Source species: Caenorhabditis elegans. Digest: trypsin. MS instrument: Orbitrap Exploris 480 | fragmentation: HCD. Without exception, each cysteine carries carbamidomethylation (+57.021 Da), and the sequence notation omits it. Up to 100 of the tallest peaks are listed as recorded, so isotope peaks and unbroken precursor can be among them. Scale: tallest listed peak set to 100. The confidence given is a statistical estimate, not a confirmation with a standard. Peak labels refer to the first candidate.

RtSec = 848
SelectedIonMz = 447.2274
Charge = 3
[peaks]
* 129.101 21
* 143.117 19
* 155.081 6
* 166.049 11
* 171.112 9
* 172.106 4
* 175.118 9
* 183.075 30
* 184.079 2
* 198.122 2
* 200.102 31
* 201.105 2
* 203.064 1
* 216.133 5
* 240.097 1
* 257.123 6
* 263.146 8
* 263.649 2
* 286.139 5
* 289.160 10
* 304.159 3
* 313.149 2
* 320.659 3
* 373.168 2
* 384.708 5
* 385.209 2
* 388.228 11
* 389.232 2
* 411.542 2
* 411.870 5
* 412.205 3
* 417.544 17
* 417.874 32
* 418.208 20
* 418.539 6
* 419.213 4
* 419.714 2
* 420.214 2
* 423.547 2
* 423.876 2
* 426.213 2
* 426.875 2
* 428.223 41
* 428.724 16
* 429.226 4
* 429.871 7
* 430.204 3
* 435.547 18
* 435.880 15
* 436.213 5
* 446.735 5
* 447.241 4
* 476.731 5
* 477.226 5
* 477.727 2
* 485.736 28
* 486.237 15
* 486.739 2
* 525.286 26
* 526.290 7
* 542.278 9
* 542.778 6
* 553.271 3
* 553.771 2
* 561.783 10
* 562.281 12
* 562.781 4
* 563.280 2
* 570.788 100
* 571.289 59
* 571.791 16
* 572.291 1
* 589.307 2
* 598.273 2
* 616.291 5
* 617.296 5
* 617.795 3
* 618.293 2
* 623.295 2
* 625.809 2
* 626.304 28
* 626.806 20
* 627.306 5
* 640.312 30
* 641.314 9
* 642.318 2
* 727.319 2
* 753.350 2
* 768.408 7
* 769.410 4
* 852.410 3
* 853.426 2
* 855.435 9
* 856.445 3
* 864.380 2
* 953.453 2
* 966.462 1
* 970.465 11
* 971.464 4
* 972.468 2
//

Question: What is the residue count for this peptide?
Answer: A total of 12 residues.

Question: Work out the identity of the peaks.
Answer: 175.118 (y1 +R); 289.160 (y2 +N); 388.228 (y3 +V); 525.286 (y4 +H); 263.146 (y4++); 640.312 (y5 +D); 320.659 (y5++); 768.408 (y6 +K); 384.708 (y6++); 855.435 (y7 +S); 428.223 (y7++); 970.465 (y8 +D); 485.736 (y8++); 542.278 (y9++ +L); 570.788 (y10++ +G); 423.547 (y11+++ +Q); 200.102 (b2 +AQ); 257.123 (b3 +G); 477.226 (y8-NH3++); 561.783 (y10-H2O++); 562.281 (y10-NH3++); 625.809 (y11-H2O++); 626.304 (y11-NH3++); 183.075 (b2-NH3); 240.097 (b3-NH3); 172.106 (a2); 143.117 (int GL-CO); 171.112 (int GL); 198.122 (int SK-H2O); 203.064 (int DS); 216.133 (int SK); 286.139 (int GLD); 373.168 (int GLDS); 184.079 (b2-NH3 iso1); 201.105 (b2 iso1); 263.649 (y4++ iso1); 385.209 (y6++ iso1); 389.232 (y3 iso1); 428.724 (y7++ iso1); 429.226 (y7++ iso2); 477.727 (y8-NH3++ iso1); 486.237 (y8++ iso1); 486.739 (y8++ iso2); 526.290 (y4 iso1); 542.778 (y9++ iso1); 562.781 (y10-NH3++ iso1); 563.280 (y10-NH3++ iso2); 571.289 (y10++ iso1); 571.791 (y10++ iso2); 572.291 (y10++ iso3); 626.806 (y11-NH3++ iso1); 627.306 (y11-NH3++ iso2); 641.314 (y5 iso1); 642.318 (y5 iso2); 769.410 (y6 iso1); 856.445 (y7 iso1); 971.464 (y8 iso1); 972.468 (y8 iso2)

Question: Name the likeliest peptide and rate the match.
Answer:
1. AQGLDSKDHVNR (0.99)